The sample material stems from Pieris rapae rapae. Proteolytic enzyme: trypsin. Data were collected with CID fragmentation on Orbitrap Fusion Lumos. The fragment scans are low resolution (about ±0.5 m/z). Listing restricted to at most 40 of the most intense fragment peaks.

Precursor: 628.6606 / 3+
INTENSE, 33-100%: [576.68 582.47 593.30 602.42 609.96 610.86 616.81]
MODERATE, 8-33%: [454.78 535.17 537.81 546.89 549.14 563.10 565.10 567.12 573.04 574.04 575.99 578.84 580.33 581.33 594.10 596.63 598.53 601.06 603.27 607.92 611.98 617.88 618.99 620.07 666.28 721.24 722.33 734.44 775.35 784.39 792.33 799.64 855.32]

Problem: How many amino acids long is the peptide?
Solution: The peptide is 19 residues long.

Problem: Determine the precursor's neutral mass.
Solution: 1882.960 Da, found by subtracting 1.00728 from the m/z and multiplying the difference by 3.

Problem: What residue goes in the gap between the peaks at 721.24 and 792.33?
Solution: Gap of 71.09 observed, consistent with residue mass 71.04 for alanine (A).

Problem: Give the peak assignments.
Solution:
535.17  y5
721.24  y7
792.33  y8
734.44  y15++
855.32  y17++
454.78  b9++
546.89  b11++
582.47  b12++
616.81  b13-H2O++
775.35  b16++ or y8-NH3

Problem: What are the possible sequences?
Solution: SSIEPAHSVAIASVEASTK
Estimated probability: 0.99
Other candidates: none close

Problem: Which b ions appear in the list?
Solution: b9, b11 and b12.

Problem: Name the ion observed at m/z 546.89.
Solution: The ion b11++ accounts for m/z 546.89: the first 11 residues (SSIEPAHSVAI), charge 2+.

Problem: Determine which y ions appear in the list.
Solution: y5, y7, y8, y15 and y17.

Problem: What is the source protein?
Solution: Pyruvate kinase (PIBRA_LOCUS11688, A0A9P0XHY2, Pieris brassicae), residues 408 to 426.